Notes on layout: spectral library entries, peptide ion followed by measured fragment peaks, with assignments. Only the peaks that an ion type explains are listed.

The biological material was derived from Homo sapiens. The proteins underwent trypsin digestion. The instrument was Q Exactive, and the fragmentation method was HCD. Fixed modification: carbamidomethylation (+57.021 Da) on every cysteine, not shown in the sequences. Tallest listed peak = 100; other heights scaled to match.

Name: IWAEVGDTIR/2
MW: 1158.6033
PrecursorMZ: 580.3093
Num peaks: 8
272.1735 8 a2
300.1696 17 b2
371.2090 4 b3
561.2964 15 y5
660.3656 20 y6
789.4039 24 y7
860.4435 100 y8
1046.5132 7 y9
Confidence: confident